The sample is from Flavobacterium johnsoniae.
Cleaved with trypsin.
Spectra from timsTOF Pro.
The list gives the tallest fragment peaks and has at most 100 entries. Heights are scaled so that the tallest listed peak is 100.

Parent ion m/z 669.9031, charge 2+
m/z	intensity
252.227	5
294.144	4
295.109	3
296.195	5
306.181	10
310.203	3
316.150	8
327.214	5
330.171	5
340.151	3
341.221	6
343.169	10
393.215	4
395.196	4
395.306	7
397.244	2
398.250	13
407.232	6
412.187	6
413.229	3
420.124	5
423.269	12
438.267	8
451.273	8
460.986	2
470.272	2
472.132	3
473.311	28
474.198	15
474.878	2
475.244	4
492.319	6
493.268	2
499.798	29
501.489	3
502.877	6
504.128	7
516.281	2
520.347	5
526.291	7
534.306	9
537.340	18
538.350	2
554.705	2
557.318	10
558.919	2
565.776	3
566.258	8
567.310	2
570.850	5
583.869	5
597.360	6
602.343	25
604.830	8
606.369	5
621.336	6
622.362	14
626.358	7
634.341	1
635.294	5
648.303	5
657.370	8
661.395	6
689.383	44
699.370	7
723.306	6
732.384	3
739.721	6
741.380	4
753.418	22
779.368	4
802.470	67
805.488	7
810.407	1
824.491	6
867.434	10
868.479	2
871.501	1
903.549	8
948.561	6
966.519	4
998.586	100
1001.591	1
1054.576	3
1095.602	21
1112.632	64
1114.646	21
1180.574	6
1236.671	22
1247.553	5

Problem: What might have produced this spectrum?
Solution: ILNPVLSEVQVK (99%)

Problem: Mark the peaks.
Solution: {"473.311": "y4", "602.343": "y5", "689.383": "y6", "802.470": "y7", "451.273": "y8^2+", "998.586": "y9", "499.798": "y9^2+", "1112.632": "y10", "341.221": "b3", "438.267": "b4", "537.340": "b5", "1095.602": "y10-NH3", "661.395": "precursor-NH3^2+", "316.150": "internal SEV", "397.244": "internal PVLS", "526.291": "internal PVLSE"}

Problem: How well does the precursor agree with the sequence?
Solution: The calculated value is m/z 669.9032, and the resulting error is -0.2 ppm.

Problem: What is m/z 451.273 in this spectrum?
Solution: The ion at m/z 451.273 is y8^2+, corresponding to the last 8 residues (VLSEVQVK), charge 2+.